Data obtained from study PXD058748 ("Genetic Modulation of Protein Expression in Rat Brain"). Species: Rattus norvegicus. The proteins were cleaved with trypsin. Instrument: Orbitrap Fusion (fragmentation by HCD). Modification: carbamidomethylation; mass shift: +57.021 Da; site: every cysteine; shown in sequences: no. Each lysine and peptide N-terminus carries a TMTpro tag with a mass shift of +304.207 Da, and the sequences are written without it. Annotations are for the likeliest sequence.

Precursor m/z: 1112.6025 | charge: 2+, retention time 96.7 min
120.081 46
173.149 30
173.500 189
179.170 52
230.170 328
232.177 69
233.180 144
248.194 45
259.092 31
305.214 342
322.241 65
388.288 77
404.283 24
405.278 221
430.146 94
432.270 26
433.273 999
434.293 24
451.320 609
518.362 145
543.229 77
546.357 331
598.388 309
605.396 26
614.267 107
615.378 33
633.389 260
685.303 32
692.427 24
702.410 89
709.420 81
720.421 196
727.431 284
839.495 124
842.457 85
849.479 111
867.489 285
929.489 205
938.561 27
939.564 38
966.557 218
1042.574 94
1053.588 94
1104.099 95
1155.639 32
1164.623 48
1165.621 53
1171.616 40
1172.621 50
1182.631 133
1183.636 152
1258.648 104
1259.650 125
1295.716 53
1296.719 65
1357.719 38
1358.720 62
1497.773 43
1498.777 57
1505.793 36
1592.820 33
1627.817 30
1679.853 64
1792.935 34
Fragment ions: 451.320 is y1 +K, 598.388 is y2 +F, 727.431 is y3 +E, 842.457 is y4 +D, 929.489 is y5 +S, 1042.574 is y6 +I, 1171.616 is y7 +E, 1258.648 is y8 +S, 1357.719 is y9 +V, 433.273 is b1 +Q, 546.357 is b2 +I, 633.389 is b3 +S, 720.421 is b4 +S, 867.489 is b5 +F, 966.557 is b6 +V, 1053.588 is b7 +S, 1182.631 is b8 +E, 1295.716 is b9 +I, 1497.773 is b11 +SD, 434.293 is y1-NH3, 709.420 is y3-H2O, 615.378 is b3-H2O, 702.410 is b4-H2O, 849.479 is b5-H2O, 1164.623 is b8-H2O, 405.278 is a1, 518.362 is a2, 605.396 is a3, 692.427 is a4, 839.495 is a5, 938.561 is a6, 1104.099 is parent-NH3²⁺, 120.081 is Imm-F, 305.214 is tag ion, 1165.621 is b8-H2O 13C, 1172.621 is y7 13C, 1183.636 is b8 13C, 1259.650 is y8 13C, 1296.719 is b9 13C, 1358.720 is y9 13C, 1498.777 is b11 13C
Putative peptide: QISSFVSEISDEFK, almost certain, 99%
Mods: only the fixed ones; Theoretical neutral mass: 2223.1920 Da; Precursor mass error: -0.7 ppm; Bond coverage: 13 of 13; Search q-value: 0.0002